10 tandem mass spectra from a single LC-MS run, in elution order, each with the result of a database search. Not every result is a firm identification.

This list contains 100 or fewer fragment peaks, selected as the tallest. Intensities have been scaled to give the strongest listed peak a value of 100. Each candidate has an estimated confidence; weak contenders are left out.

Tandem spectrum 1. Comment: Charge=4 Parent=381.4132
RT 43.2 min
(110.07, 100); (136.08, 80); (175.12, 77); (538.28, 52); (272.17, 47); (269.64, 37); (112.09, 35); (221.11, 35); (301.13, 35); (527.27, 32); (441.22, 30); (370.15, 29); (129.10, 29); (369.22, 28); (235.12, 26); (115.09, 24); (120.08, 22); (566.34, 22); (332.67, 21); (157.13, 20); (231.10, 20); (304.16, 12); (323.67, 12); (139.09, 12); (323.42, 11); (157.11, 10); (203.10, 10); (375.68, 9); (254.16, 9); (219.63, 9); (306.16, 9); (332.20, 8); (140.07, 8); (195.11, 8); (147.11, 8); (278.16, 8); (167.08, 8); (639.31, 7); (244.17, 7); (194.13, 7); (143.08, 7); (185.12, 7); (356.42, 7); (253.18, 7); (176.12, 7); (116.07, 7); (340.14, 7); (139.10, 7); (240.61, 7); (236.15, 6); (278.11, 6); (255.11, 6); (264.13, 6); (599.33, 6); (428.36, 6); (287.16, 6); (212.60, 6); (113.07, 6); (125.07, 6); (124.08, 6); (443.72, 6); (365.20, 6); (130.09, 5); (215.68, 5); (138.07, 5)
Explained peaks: 110.07 -> imm(H), 112.09 -> imm(R-NH3), 136.08 -> imm(Y), 157.11 -> y1-H2O, 175.12 -> y1, 203.10 -> int. TE-CO, 212.60 -> y3-NH3(2+), 221.11 -> y3(2+), 231.10 -> int. TE, 235.12 -> int. PH, 269.64 -> y4(2+), 301.13 -> b2, 304.16 -> y2, 370.15 -> b3-H2O, 375.68 -> y6-H2O(2+), 441.22 -> y3, 538.28 -> y4, 639.31 -> y5
Sequences that fit:
1. YHSVS[Phospho]TETPHER [30%]
2. YHS[Phospho]VSTETPHER [30%]
3. YHSVST[Phospho]ETPHER [20%]
4. YHSVSTET[Phospho]PHER [15%]

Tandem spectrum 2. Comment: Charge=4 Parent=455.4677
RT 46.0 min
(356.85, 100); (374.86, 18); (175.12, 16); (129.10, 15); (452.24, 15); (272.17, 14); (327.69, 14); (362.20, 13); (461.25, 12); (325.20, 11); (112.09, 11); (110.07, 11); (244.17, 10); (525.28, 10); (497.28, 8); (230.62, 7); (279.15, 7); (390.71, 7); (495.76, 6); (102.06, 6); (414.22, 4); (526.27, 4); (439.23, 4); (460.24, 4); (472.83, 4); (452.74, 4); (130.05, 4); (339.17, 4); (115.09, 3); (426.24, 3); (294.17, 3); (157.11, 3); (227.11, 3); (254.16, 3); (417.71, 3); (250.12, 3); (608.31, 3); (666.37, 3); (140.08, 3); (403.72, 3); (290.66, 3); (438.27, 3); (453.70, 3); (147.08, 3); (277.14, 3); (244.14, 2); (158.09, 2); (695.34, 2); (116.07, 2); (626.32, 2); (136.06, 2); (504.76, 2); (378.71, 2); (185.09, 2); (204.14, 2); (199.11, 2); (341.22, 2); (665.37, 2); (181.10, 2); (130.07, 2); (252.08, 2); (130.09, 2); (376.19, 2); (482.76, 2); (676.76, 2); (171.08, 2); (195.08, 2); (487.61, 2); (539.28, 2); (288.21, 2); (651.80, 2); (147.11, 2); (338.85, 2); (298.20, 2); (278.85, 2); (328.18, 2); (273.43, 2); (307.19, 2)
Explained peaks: 102.06 -> imm(E), 112.09 -> imm(R-NH3), 157.11 -> y1-H2O, 158.09 -> y1-NH3, 175.12 -> y1, 254.16 -> b2, 272.17 -> y2, 307.19 -> b3-H2O, 325.20 -> b3, 327.69 -> y5(2+), 362.20 -> y6-H3PO4(2+), 461.25 -> y8-H3PO4(2+), 497.28 -> a5, 504.76 -> y9-H3PO4(2+), 525.28 -> b5, 608.31 -> b6-H2O, 626.32 -> b6, 695.34 -> b7-H2O
Sequences that fit:
1. RPAEATSSPTS[Phospho]PERPR [95%]
Mods: phosphorylation on S11
Molecular formula: C71H120N25O29P
Calculated mass: 1817.8421 Da

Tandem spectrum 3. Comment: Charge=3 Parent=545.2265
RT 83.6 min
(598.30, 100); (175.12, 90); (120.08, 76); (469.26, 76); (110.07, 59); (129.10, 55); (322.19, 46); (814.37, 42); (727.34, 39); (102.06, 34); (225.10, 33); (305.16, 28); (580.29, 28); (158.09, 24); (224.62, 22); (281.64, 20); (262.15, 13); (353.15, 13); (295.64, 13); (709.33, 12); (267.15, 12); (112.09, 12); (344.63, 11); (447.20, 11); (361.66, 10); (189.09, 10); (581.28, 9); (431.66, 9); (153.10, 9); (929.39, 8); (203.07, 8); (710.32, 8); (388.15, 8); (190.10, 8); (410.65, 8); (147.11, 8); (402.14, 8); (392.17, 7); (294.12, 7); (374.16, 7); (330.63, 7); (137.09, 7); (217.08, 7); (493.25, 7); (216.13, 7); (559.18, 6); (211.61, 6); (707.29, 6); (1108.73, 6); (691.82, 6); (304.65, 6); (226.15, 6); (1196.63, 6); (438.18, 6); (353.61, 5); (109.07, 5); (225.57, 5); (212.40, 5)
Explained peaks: 102.06 -> imm(E), 110.07 -> imm(H), 112.09 -> imm(R-NH3), 120.08 -> imm(F), 158.09 -> y1-NH3, 175.12 -> y1, 189.09 -> int. SE-CO, 203.07 -> int. DS, 211.61 -> b4-H3PO4(2+), 216.13 -> b2, 217.08 -> int. SE, 225.10 -> int. SH, 305.16 -> y2-NH3, 322.19 -> y2, 361.66 -> b7-H3PO4(2+), 402.14 -> b7-NH3(2+), 410.65 -> b7(2+), 469.26 -> y3, 493.25 -> b5-H3PO4, 580.29 -> y4-H2O, 598.30 -> y4, 709.33 -> y5-H2O, 727.34 -> y5, 814.37 -> y6, 929.39 -> y7
Sequences that fit:
1. KSHS[Phospho]ANDSEEFFR [80%]
2. KS[Phospho]HSANDSEEFFR [15%]

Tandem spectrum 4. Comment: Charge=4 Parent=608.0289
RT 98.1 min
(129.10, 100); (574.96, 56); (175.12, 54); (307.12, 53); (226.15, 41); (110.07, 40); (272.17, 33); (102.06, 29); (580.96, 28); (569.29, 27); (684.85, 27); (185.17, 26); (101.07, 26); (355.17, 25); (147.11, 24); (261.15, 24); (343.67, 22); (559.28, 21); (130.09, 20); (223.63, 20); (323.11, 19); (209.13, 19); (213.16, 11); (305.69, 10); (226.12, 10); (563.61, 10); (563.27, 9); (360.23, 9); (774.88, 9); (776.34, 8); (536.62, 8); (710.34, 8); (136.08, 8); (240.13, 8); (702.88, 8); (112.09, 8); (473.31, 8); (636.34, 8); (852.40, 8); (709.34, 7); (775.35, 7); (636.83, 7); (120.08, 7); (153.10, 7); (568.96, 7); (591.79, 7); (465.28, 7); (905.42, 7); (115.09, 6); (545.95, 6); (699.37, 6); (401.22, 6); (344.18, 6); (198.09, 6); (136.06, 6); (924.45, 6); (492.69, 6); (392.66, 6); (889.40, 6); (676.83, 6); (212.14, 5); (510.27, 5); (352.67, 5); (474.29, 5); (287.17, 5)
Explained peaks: 101.07 -> imm(Q), 102.06 -> imm(E), 110.07 -> imm(H), 129.10 -> y1-H2O, 130.09 -> y1-NH3, 147.11 -> y1, 209.13 -> b2-NH3, 226.15 -> b2, 261.15 -> y2, 287.17 -> int. ASK, 305.69 -> y5(2+), 360.23 -> y3, 465.28 -> b5-H3PO4, 473.31 -> y4, 563.27 -> b5, 591.79 -> y10-H3PO4(2+), 636.34 -> b7-H3PO4, 699.37 -> y12-H3PO4(2+), 774.88 -> y13-H2O(2+), 775.35 -> y13-NH3(2+)
Sequences that fit:
1. KPS[Phospho]GLNGEASKS[Phospho]QEM[Oxidation]VHLVNK [50%]
2. KPS[Phospho]GLNGEAS[Phospho]KSQEM[Oxidation]VHLVNK [40%]
3. KPSGLNGEAS[Phospho]KS[Phospho]QEM[Oxidation]VHLVNK [10%]

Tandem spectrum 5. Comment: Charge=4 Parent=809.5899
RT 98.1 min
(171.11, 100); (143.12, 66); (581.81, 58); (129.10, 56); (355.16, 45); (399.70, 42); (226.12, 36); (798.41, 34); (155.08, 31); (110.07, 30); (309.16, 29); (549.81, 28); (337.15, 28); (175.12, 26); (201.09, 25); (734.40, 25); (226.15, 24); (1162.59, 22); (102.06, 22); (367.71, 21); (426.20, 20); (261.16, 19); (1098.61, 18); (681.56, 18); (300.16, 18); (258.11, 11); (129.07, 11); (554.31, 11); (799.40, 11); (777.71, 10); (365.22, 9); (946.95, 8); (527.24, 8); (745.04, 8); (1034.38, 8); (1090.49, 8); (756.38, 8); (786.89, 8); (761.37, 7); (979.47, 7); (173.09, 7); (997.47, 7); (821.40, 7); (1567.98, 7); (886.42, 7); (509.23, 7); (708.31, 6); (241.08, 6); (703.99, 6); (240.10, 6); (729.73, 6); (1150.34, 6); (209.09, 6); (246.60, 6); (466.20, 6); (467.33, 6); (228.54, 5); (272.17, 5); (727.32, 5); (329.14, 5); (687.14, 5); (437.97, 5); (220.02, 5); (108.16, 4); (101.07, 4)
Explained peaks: 102.06 -> imm(E), 110.07 -> imm(H), 143.12 -> a2, 171.11 -> b2, 175.12 -> y1, 226.12 -> int. PGA, 240.10 -> int. GAE-H2O, 258.11 -> int. GAE, 300.16 -> b3, 329.14 -> int. GAEA, 355.16 -> int. AEPG, 365.22 -> int. PPAV, 367.71 -> y6-CH4SO(2+), 399.70 -> y6(2+), 426.20 -> int. PGAEA, 527.24 -> int. PGAEAT, 549.81 -> y10-CH4SO(2+), 554.31 -> y4, 581.81 -> y10(2+), 734.40 -> y6-CH4SO, 786.89 -> y14(2+), 798.41 -> y6, 821.40 -> y15-H3PO4(2+)
Sequences that fit:
1. VAEPGAEATSS[Phospho]TGEES[Phospho]GSEHPPAVPM[Oxidation]HNKR [25%]
2. VAEPGAEATS[Phospho]STGEES[Phospho]GSEHPPAVPM[Oxidation]HNKR [25%]
3. VAEPGAEAT[Phospho]SSTGEES[Phospho]GSEHPPAVPM[Oxidation]HNKR [15%]
4. VAEPGAEATSST[Phospho]GEES[Phospho]GSEHPPAVPM[Oxidation]HNKR [10%]

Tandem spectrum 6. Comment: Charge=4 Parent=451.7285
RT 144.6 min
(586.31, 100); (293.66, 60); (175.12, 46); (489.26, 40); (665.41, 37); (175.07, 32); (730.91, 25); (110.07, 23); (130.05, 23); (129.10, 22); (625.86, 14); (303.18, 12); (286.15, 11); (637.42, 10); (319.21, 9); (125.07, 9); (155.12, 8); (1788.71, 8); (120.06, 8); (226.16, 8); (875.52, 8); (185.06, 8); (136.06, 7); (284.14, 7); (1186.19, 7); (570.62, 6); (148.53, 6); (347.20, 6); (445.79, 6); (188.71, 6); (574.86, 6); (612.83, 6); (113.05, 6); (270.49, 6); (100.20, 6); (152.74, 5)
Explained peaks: 175.12 -> y1, 185.06 -> b2-H3PO4, 226.16 -> int. KP, 284.14 -> int. PW, 286.15 -> y2-NH3, 293.66 -> y4(2+), 303.18 -> y2, 489.26 -> y3, 586.31 -> y4, 625.86 -> y10(2+), 665.41 -> int. PRKPSV
Sequences that fit:
1. DS[Phospho]ASLPRKPSVPWQR [65%]
2. DSAS[Phospho]LPRKPSVPWQR [20%]

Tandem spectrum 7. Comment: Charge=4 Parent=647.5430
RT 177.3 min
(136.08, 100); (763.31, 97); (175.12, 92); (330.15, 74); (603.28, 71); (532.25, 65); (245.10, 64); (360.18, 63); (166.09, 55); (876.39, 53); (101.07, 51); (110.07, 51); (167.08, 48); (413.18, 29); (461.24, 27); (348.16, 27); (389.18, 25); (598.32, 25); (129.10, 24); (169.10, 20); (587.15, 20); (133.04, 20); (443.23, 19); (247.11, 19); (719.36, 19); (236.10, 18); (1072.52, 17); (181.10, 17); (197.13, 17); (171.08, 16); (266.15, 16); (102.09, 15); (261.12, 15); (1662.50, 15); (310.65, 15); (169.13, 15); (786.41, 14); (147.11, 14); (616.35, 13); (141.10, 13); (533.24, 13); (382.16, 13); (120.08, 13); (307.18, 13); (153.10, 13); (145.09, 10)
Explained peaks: 101.07 -> imm(Q), 133.04 -> imm(C(cam)), 136.08 -> imm(Y), 141.10 -> int. PA-CO, 169.10 -> int. PA, 169.13 -> int. PV-CO, 175.12 -> y1, 197.13 -> int. PV, 245.10 -> int. PM[Oxidation], 247.11 -> b2, 261.12 -> int. PY, 330.15 -> b3-H2O, 348.16 -> b3, 382.16 -> y7(2+), 389.18 -> int. PYQ, 413.18 -> int. PM[Oxidation]PA, 443.23 -> b4-H2O, 461.24 -> b4, 532.25 -> y5, 603.28 -> y6, 763.31 -> y7, 876.39 -> y8, 1072.52 -> y10
Sequences that fit:
1. VM[Oxidation]TIPYQPM[Oxidation]PASS[Phospho]PVIC[Carbamidomethyl]AGGQDR [65%]
2. VM[Oxidation]TIPYQPM[Oxidation]PAS[Phospho]SPVIC[Carbamidomethyl]AGGQDR [20%]
3. VM[Oxidation]TIPY[Phospho]QPM[Oxidation]PASSPVIC[Carbamidomethyl]AGGQDR [5%]

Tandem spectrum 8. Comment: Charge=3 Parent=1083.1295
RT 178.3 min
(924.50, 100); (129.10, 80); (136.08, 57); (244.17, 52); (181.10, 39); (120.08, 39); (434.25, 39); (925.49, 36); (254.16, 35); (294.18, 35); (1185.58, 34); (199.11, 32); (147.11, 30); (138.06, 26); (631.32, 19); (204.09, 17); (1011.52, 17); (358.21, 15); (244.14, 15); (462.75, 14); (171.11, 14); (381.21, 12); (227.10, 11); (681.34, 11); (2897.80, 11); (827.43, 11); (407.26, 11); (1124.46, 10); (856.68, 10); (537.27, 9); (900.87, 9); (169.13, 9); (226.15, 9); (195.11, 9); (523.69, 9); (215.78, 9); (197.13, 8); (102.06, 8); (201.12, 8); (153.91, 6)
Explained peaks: 120.08 -> imm(F), 129.10 -> y1-H2O, 136.08 -> imm(Y), 147.11 -> y1, 169.13 -> int. PV-CO, 171.11 -> int. PT-CO, 181.10 -> int. PT-H2O, 195.11 -> int. PP, 197.13 -> int. PV, 199.11 -> int. PT, 201.12 -> int. LS, 226.15 -> y2-H2O, 244.14 -> b2, 244.17 -> y2, 294.18 -> int. PPV, 358.21 -> y3, 381.21 -> int. SPPV, 407.26 -> int. PPVL, 462.75 -> y8(2+), 631.32 -> y5, 681.34 -> int. PPVLC[Carbamidomethyl]N, 827.43 -> y7, 924.50 -> y8, 1011.52 -> y9, 1185.58 -> y11
Sequences that fit:
1. RSSM[Oxidation]SSC[Carbamidomethyl]GSSGYFSSS[Phospho]PTLSSSPPVLC[Carbamidomethyl]NPK [30%]
2. RSSM[Oxidation]SSC[Carbamidomethyl]GSSGYFSS[Phospho]SPTLSSSPPVLC[Carbamidomethyl]NPK [5%]
3. RSSM[Oxidation]SSC[Carbamidomethyl]GSSGYFS[Phospho]SSPTLSSSPPVLC[Carbamidomethyl]NPK [5%]
4. RSSM[Oxidation]SSC[Carbamidomethyl]GSSGYFSSSPT[Phospho]LSSSPPVLC[Carbamidomethyl]NPK [5%]

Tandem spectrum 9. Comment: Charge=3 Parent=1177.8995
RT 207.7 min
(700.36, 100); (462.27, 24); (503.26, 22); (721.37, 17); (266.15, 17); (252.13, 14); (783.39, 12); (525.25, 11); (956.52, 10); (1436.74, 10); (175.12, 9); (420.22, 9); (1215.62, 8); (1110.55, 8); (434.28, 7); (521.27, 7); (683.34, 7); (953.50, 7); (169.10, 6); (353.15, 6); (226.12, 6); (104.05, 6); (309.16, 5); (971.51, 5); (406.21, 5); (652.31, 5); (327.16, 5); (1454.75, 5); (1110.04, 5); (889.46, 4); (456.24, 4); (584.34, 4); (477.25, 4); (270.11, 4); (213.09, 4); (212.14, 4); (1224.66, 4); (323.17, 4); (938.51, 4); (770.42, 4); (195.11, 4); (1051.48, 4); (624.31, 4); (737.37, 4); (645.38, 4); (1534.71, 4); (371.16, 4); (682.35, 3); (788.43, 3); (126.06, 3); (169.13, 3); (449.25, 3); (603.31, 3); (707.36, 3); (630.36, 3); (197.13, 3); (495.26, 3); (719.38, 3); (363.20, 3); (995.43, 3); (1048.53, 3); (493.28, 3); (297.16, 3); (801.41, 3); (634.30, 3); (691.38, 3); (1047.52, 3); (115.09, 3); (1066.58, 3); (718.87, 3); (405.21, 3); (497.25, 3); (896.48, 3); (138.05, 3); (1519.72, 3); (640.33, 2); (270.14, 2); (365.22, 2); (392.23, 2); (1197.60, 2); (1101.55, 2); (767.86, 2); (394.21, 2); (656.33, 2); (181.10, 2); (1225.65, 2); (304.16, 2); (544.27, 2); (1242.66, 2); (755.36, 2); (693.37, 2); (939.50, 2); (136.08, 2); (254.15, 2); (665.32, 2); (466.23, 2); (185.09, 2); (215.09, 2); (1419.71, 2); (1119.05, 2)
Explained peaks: 104.05 -> imm(M), 169.10 -> int. PA, 169.13 -> int. PV-CO, 175.12 -> y1, 185.09 -> int. PD-CO, 195.11 -> int. PP, 197.13 -> int. PV, 213.09 -> int. PD, 226.12 -> int. PAG, 252.13 -> int. PPG, 266.15 -> int. PPA, 270.11 -> int. PDG, 270.14 -> int. TPA, 304.16 -> y2, 323.17 -> int. APPG, 327.16 -> int. PAGT, 363.20 -> int. PPAP, 365.22 -> int. PAPV, 371.16 -> int. PDGT, 405.21 -> y3, 420.22 -> int. PAPPG, 462.27 -> int. PPAPV, 495.26 -> int. PAGTPA, 497.25 -> a6, 521.27 -> int. PPGPAT, 525.25 -> b6, 603.31 -> y5, 682.35 -> y6-H2O, 683.34 -> y6-NH3, 693.37 -> a8, 700.36 -> y6, 718.87 -> y14-H3PO4(2+), 719.38 -> y14-H3PO4(2+)+i, 721.37 -> b8, 767.86 -> y14(2+), 783.39 -> y7-H3PO4, 889.46 -> b10, 896.48 -> y8-H3PO4, 953.50 -> y9-H3PO4, 1051.48 -> y9, 1066.58 -> y10-H3PO4, 1110.04 -> y22-H3PO4(2+), 1110.55 -> y22-H3PO4(2+)+i, 1197.60 -> b14-H2O, 1215.62 -> b14, 1224.66 -> y12-H3PO4, 1436.74 -> y14-H3PO4, 1534.71 -> y14
Sequences that fit:
1. GAMPPAPVPAGTPAPPGPATMMPDGTLGLT[Phospho]PPTTER [85%]
Mods: phosphorylation on T30
Molecular formula: C151H244N39O50PS3
Calculated mass: 3530.6649 Da

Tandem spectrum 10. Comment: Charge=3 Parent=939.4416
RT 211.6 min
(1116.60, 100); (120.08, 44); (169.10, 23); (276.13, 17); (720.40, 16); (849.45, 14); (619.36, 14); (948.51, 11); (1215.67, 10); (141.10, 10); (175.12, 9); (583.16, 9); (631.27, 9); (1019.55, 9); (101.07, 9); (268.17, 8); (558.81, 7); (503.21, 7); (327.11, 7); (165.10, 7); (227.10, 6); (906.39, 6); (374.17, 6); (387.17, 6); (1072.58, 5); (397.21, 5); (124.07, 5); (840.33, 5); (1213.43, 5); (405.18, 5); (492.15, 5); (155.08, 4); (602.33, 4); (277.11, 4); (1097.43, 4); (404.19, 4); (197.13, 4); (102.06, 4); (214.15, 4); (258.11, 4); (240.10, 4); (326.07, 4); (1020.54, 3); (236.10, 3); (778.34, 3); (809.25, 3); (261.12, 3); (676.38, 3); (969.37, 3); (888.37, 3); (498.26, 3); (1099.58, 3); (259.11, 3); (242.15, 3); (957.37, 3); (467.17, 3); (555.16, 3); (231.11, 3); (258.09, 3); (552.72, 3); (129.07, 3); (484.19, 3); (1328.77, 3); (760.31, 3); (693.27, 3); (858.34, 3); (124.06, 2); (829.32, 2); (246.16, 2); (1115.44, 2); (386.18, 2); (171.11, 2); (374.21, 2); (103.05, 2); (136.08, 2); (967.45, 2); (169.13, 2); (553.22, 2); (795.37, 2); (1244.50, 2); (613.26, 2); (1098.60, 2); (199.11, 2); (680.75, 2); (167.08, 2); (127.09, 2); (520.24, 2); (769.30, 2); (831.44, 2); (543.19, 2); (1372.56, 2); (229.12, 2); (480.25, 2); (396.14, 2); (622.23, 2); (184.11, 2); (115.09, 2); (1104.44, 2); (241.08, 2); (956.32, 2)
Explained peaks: 101.07 -> imm(Q), 102.06 -> imm(E), 120.08 -> imm(F), 136.08 -> imm(Y), 141.10 -> int. PA-CO, 169.10 -> int. PA, 169.13 -> int. VP-CO, 171.11 -> int. AV, 175.12 -> y1, 197.13 -> int. VP, 199.11 -> int. TP, 214.15 -> int. QI-CO, 227.10 -> int. PE, 229.12 -> int. VE, 242.15 -> int. QI, 246.16 -> y2, 258.09 -> int. PC[Carbamidomethyl], 261.12 -> int. PY, 268.17 -> int. VPA, 276.13 -> int. QF, 326.07 -> b3, 374.17 -> int. PEF, 387.17 -> int. FEQ-H2O, 397.21 -> int. PAVE, 404.19 -> int. QFQ, 405.18 -> int. FEQ, 484.19 -> int. PC[Carbamidomethyl]PE, 498.26 -> int. PAVET, 503.21 -> int. PEFE, 558.81 -> y10(2+), 583.16 -> b5, 602.33 -> y5-NH3, 619.36 -> y5, 631.27 -> int. PEFEQ, 720.40 -> y6, 778.34 -> int. PEFEQF, 809.25 -> b7, 831.44 -> y7-H2O, 849.45 -> y7, 858.34 -> b8-H3PO4, 948.51 -> y8, 956.32 -> b8, 1019.55 -> y9, 1098.60 -> y10-H2O, 1099.58 -> y10-NH3, 1115.44 -> b10-H3PO4, 1116.60 -> y10, 1213.43 -> b10, 1215.67 -> y11, 1328.77 -> y12
Sequences that fit:
1. ASS[Phospho]PC[Carbamidomethyl]PEFEQFQIVPAVETPYLAR [70%]
2. AS[Phospho]SPC[Carbamidomethyl]PEFEQFQIVPAVETPYLAR [25%]

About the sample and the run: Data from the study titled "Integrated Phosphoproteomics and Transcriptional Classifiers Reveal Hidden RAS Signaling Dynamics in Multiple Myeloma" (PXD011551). Species sampled: Homo sapiens. Phosphoproteomics of human multiple myeloma cell lines to study RAS-related signaling. Here two lines, MM.1S and AMO-1, are profiled in three biological replicates each, label-free. Sample conditions: health: multiple myeloma; strain: MM.1S; extract: phosphopeptide enrichment (Fe3+-IMAC). The digest was prepared with trypsin. Instrument = Q Exactive Plus; fragmentation = HCD.